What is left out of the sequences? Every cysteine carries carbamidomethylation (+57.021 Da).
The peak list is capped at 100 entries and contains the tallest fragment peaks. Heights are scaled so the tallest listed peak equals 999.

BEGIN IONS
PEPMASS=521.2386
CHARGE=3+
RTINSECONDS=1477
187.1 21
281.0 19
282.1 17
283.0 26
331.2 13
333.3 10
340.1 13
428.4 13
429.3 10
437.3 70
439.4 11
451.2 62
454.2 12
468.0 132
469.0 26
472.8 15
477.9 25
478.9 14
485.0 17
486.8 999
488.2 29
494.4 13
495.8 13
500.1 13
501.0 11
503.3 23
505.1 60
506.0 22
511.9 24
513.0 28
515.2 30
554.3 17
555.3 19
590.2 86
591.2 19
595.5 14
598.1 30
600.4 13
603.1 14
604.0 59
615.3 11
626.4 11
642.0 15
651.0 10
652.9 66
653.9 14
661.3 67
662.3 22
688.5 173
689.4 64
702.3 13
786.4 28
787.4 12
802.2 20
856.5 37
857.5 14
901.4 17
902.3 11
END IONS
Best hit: DAADDAKDVAADAADK
Match confidence: 99%
PTMs: none; Chemical formula: C62H100N18O29; Monoisotopic mass: 1560.6904 Da; Precursor error: +2.3 ppm; Backbone bonds with an ion: 6 of 15; Source protein: YtxH domain-containing protein (B2M23_11735, A0AAC9W2Y6); Protein's organism: Eubacterium limosum; Precursor neutral mass: 1560.694 Da; Residues whose order the peaks leave open: D1-A2, A6-D8, A11-K16
Peaks accounted for: 187.1 b2; 451.2 b9²⁺; 486.8 b10²⁺; 488.2 b5; 590.2 y6; 591.2 y6 M+1; 652.9 y13²⁺; 661.3 y7; 662.3 y7 M+1; 688.5 y14²⁺; 802.2 b8

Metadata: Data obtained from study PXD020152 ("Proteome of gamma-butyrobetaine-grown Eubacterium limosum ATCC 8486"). The sample comes from Eubacterium limosum. The sample: strain: ATCC 8486; genome: CP019962.1; material: cells; treatment: gamma-butyrobetaine as growth substrate; dose: 50 mM; medium: defined anaerobic low salt medium. The peptides come from proteins digested with trypsin. Measured on Orbitrap Fusion. Expect fragment mass errors of up to 0.5 m/z.